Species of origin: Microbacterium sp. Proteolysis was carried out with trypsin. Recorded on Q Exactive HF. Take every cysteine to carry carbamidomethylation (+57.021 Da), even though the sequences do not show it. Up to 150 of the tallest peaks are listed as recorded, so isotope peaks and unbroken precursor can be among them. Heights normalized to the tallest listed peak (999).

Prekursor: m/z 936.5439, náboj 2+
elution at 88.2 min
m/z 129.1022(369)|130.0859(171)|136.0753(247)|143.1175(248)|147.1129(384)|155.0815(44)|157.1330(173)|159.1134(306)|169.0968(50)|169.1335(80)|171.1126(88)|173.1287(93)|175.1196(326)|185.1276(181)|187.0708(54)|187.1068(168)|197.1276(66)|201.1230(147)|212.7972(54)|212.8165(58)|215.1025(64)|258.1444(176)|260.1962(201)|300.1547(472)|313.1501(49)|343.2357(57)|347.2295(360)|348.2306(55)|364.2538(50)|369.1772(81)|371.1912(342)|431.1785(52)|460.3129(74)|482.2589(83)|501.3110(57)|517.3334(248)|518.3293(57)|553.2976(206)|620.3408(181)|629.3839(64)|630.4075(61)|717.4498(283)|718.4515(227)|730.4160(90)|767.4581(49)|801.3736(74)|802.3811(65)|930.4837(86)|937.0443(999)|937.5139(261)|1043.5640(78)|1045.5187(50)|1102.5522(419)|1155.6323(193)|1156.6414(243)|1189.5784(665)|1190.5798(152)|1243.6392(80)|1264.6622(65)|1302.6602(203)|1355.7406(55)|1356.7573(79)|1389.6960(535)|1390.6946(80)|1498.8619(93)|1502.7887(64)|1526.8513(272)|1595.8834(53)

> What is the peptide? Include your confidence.
- SVDEVRDKLISLGLSLK (confidence 99%)

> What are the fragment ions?
- y1-H2O, 129.1022
- y1-NH3, 130.0859
- y1, 147.1129
- a2, 159.1134
- b2-H2O, 169.0968
- b2, 187.1068
- int(SLG), 258.1444
- y2, 260.1962
- y3, 347.2295
- y3 isotope, 348.2306
- b4, 431.1785
- y4, 460.3129
- y5, 517.3334
- y6, 630.4075
- y7, 717.4498
- y7 isotope, 718.4515
- b7, 801.3736
- b7 isotope, 802.3811
- b10, 1155.6323
- b10 isotope, 1156.6414
- b12, 1355.7406
- b15-NH3, 1595.8834
Probably co-isolated: ALDALSLSGDEATGANIVR, charge 2, m/z 936.99; its peaks: y1 175.1196, b2 185.1276, b3 300.1547, b4 371.1912, y4 501.3110, y7 730.4160, y10 1045.5187, y11 1102.5522, y12 1189.5784, y13 1302.6602, y14 1389.6960, y15 1502.7887